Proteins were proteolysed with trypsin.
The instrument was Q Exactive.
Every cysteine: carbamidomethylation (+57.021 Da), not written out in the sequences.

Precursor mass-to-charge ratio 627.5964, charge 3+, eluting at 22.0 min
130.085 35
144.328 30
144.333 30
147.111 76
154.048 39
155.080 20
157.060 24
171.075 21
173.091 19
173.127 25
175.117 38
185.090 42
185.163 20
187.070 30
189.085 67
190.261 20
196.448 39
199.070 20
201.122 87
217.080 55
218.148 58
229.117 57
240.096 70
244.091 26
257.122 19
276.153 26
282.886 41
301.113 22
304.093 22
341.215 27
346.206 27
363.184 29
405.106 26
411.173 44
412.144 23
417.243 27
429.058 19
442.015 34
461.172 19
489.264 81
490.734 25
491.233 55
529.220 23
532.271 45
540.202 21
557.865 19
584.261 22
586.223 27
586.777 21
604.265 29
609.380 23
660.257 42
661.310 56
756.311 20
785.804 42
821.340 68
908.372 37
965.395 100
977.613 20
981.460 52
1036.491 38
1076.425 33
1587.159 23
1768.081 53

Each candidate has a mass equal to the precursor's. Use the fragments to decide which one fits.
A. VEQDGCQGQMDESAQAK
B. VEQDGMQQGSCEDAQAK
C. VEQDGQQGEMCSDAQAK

Option: B; peptide: VEQDGMQQGSCEDAQAK. b and y ions matched in the spectrum: 6 for A, 13 for B and 7 for C.

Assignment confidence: very high
Assigned peaks: y9 at 965.395, a2 at 201.122, y1 at 147.111, y7 at 821.340, y2 at 218.148, b2 at 229.117, y6 at 661.310, y5 at 532.271, y7^2 at 411.173, b6 at 660.257, y8 at 908.372, y1-NH3 at 130.085, y10-NH3 at 1076.425, y4 at 417.243, y3 at 346.206, int. CED at 405.106, b5 at 529.220, int. QDG at 301.113, int. DGM at 304.093